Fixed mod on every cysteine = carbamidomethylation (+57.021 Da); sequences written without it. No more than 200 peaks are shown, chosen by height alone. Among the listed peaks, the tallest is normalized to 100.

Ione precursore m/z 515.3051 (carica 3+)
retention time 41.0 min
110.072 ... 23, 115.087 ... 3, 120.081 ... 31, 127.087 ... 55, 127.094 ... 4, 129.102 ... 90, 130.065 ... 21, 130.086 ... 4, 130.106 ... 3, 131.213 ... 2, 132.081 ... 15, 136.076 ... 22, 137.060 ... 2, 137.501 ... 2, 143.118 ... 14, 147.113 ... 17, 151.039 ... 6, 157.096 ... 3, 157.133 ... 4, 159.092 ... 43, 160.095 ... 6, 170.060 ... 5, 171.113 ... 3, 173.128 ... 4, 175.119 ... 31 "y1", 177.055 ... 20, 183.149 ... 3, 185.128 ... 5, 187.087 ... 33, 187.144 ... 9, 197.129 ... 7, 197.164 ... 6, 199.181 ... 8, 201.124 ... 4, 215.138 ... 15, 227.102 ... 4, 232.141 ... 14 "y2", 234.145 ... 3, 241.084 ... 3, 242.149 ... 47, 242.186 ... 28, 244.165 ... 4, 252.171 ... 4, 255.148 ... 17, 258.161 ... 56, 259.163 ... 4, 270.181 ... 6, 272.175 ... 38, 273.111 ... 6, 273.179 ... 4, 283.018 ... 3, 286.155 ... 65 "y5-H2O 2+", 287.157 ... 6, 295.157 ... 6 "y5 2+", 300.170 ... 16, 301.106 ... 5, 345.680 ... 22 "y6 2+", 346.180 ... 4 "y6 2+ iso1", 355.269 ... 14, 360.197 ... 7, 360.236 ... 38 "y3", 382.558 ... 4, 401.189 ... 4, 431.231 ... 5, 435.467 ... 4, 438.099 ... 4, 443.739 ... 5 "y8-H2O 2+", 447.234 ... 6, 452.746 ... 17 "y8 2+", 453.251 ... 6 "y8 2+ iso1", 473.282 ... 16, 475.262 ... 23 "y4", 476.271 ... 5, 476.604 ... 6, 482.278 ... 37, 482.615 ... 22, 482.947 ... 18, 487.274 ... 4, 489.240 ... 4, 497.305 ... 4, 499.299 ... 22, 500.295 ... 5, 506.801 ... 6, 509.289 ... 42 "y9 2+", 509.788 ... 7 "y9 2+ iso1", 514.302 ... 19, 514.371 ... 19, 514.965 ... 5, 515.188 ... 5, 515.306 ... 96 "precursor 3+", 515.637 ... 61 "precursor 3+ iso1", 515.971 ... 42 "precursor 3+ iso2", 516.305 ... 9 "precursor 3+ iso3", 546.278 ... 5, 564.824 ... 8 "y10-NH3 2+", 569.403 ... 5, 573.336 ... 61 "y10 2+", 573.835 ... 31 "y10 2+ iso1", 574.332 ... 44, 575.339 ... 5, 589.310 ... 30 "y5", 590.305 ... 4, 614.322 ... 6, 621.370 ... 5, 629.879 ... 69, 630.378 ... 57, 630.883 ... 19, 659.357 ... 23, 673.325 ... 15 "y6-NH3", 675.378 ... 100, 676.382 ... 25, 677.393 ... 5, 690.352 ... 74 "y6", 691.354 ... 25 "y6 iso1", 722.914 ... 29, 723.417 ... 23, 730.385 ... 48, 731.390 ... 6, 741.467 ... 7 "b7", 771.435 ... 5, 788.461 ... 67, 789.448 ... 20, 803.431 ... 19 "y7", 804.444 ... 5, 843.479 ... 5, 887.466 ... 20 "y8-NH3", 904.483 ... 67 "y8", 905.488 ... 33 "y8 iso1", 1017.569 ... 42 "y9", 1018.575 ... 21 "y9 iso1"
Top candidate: GKVNKITITNDKGR
Reliability: very likely, 90%
Molecular formula: C65H118N22O21
Precursor mass error: +6.0 ppm
Share of listed intensity explained: 37%
Protein match: Heat shock 70 kDa protein 1-like (HSPA1L, P34931)
Residues: 498-511
Precursor neutral mass: 1542.893 Da
Residues the ladder does not order: G1-N4

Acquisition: The material is from Homo sapiens. Peptides were fragmented with HCD.